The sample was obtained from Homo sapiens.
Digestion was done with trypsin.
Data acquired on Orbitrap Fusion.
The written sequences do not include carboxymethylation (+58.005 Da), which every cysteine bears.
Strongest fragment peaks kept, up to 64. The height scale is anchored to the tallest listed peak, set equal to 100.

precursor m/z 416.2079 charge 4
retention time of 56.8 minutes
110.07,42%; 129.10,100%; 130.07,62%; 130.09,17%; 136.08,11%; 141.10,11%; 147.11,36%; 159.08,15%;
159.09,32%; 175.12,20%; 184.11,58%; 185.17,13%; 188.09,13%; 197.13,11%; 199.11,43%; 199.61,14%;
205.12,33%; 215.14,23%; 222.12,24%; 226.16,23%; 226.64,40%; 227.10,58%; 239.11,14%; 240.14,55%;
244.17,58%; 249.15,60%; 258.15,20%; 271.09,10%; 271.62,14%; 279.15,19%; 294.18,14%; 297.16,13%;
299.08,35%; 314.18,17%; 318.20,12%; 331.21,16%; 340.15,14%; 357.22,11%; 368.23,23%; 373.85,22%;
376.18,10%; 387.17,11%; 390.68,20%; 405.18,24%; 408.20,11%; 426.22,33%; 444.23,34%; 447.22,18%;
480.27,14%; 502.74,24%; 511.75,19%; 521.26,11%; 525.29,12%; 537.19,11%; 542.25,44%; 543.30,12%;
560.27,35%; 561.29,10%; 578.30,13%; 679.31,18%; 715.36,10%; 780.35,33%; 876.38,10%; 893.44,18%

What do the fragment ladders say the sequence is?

The precursor m/z of 416.2079 at charge 4+ translates to a neutral mass of 1660.802 Da.

y ions read from the C-terminal end; the starting point is water plus a proton (19.018):
y1 147.11: +128.09 = K
y2 244.17: +97.06 = P
y3 405.18: +161.01 = C(+58.01)
y4 542.25: +137.07 = H
y5 679.31: +137.06 = H
y6 780.35: +101.04 = T
y7 893.44: +113.09 = L/I
MH+ exceeds the last y ion by 768.37, corresponding to residues not identified by this step

b series from the N-terminal end, starting value H+ (1.007):
b2 258.15: +257.14 = a mass that would fit E + K, or R + T
b3 444.23: +186.08 = W
b4 543.30: +99.07 = V

Joining the ladders at b 543.30 and y 893.44: 226.08 = a mass that would fit E + P

Result: {257.14}WV{226.08}LTHHCPK, incomplete where a mass is shown. Mass does not tell L from I, so L stands for either.

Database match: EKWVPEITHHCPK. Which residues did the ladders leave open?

- EK: calculated 257.138, observed 257.14
- PE: calculated 226.095, observed 226.08
Peptide mass: 1660.803 Da (calculated).

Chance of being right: 99%
Matched peaks: 110.07 = imm H; 129.10 = y1-H2O; 130.09 = y1-NH3; 147.11 = y1; 159.09 = imm W; 197.13 = internal-VP; 215.14 = internal-IT; 226.16 = y2-H2O; 227.10 = y5+++; 239.11 = internal-TH; 240.14 = b2-H2O; 244.17 = y2; 258.15 = b2; 271.09 = internal-HC-CO; 271.62 = y4++; 299.08 = internal-HC; 340.15 = y5++; 373.85 = y9+++; 376.18 = internal-THH; 387.17 = y3-H2O; 390.68 = y6++; 405.18 = y3; 426.22 = b3-H2O; 444.23 = b3; 447.22 = y7++; 502.74 = y8-H2O++; 511.75 = y8++; 525.29 = b4-H2O; 537.19 = internal-THHC; 542.25 = y4; 543.30 = b4; 560.27 = y9++; 578.30 = internal-PEITH; 679.31 = y5; 715.36 = internal-PEITHH; 780.35 = y6; 893.44 = y7